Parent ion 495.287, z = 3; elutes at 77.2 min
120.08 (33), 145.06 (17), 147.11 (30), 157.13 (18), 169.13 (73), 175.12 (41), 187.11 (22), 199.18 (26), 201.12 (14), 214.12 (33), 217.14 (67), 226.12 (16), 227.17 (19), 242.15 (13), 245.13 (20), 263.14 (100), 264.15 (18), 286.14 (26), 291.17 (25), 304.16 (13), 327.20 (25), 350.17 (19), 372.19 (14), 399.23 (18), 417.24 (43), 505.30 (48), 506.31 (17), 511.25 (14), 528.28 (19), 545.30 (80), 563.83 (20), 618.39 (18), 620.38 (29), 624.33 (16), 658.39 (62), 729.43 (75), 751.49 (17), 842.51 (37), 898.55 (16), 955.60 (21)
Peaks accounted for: y1 (175.12), y2 (304.16), y3 (417.24), y4 (545.30), y5 (658.39), y6 (729.43), y7 (842.51), y8 (955.60), b2 (145.06), y4-NH3 (528.28), y4-H2O++ (264.15), b3-H2O (226.12), b6-H2O (511.25), b7-H2O (624.33), int(DGI) (286.14), int(DGIL) (399.23)
Interpretation: GSVDGILLALQLER
Confidence: confident, 99%
Modifications: none
Molecular formula: C65H114N18O21
Calculated monoisotopic mass: 1482.8406 Da
Intensity explained: 42%
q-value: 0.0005
Protein: VWFA domain-containing protein (PSYICH_LOCUS4565, A0A9P0CR17)
Residues: 305-318
Organism: Psylliodes chrysocephalus
Residues whose order the peaks leave open: G1-S2, V3-I6

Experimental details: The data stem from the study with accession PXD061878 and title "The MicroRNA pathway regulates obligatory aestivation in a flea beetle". In terms of species, the sample is from Psylliodes chrysocephalus. Experimental condition: material: whole body, adult females (pool of 4). Enzyme: trypsin. MS instrument: Q Exactive | fragmentation: HCD.